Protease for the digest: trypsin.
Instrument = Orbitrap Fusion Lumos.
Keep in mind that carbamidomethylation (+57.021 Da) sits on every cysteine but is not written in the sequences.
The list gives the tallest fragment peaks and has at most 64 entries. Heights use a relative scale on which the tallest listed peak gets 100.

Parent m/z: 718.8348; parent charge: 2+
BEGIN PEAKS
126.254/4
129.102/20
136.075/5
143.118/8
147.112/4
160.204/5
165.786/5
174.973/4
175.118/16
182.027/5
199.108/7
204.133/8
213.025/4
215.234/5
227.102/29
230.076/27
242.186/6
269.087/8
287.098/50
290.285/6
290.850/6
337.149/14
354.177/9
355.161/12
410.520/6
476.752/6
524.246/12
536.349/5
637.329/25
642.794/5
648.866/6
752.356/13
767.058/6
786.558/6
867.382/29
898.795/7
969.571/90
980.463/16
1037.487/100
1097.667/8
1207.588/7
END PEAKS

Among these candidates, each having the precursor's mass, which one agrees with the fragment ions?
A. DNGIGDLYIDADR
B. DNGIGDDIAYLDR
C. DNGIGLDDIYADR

C (DNGIGLDDIYADR).

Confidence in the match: 0.99
Marked peaks: 175.118 = y1, 524.246 = y4, 637.329 = y5, 752.356 = y6, 867.382 = y7, 980.463 = y8, 1037.487 = y9, 1207.588 = y11, 230.076 = b2, 287.098 = b3, 269.087 = b3-H2O, 136.075 = immonium Y